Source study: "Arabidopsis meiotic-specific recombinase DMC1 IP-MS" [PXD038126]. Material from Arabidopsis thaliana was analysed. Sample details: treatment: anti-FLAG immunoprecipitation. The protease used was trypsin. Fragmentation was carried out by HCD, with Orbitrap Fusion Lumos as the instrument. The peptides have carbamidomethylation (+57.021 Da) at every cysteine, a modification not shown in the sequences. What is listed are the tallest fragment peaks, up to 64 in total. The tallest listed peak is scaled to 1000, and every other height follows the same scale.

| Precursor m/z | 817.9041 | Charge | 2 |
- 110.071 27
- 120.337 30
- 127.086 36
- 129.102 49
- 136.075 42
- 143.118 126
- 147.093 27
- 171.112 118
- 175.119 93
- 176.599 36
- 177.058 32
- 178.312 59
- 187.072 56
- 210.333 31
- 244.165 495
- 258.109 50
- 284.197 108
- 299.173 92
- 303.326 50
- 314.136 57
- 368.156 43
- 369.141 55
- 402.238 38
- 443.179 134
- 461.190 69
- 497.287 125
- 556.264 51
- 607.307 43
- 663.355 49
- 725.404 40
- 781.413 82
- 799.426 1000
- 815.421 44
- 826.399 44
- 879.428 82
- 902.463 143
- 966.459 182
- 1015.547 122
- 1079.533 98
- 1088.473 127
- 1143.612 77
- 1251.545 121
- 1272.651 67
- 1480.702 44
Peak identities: a2 143.118 | b2 171.112 | y1 175.119 | b3 299.173 | b5 556.264 | y5 663.355 | y7-CH4SO 815.421 | b8-NH3 826.399 | y7 879.428 | y8-CH4SO 902.463 | y8 966.459 | y9-CH4SO 1015.547 | y9 1079.533 | y11-CH4SO 1272.651
Likeliest peptide: AVQEQLSSEM[+15.9949]EVLR
Probability: 99%
Mods: oxidation on M10
Calculated mass: 1633.7981 Da
Precursor error: -2.7 ppm
Matched intensity: 29%
Bonds covered: 7 of 13